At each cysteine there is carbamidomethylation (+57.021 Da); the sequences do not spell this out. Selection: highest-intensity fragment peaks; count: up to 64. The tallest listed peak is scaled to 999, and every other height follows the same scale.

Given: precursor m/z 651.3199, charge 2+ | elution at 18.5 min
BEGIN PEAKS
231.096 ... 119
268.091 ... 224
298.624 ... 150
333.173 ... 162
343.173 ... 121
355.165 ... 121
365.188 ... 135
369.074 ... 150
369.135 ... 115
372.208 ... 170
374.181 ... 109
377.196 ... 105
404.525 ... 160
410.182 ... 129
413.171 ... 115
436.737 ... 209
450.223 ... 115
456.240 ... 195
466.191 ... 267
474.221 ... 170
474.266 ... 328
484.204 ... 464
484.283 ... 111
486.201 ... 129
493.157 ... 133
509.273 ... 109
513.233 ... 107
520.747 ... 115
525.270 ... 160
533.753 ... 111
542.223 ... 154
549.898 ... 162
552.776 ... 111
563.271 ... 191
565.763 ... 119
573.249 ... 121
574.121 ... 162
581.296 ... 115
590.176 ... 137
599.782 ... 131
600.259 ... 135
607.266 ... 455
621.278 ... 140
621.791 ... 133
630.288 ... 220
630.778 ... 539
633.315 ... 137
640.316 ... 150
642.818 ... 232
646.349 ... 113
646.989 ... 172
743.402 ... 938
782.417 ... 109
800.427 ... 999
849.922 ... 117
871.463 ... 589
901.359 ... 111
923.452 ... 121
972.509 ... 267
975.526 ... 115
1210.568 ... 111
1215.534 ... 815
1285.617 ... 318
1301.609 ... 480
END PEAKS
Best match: EAETAGPATLEGR (almost certain, 99%)
Molecular formula: C53H88N16O22
Precursor mass error: -0.5 ppm
Matched intensity: 32%
Observed mass: 1300.625 Da
Residues whose order the peaks leave open: E1-E3, A8-T9, L10-R13
Assigned peaks:
ion	m/z
y3-H2O	343.17
y7^2	372.21
b4-H2O	413.17
y4	474.27
b5-H2O	484.20
y6	646.35
y7	743.40
y8-H2O	782.42
y8	800.43
y9	871.46
b10-H2O	923.45
y10	972.51

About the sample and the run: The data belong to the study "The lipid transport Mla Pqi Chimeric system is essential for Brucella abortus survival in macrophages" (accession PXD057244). The sample was prepared from Brucella abortus. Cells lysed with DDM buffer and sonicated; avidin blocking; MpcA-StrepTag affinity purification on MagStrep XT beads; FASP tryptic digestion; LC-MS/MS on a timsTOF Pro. Sample details: material: cell lysate; extract: Strep-tag affinity pull-down of MpcA (MagStrep XT beads). The digesting enzyme was trypsin. Data were collected on timsTOF Pro.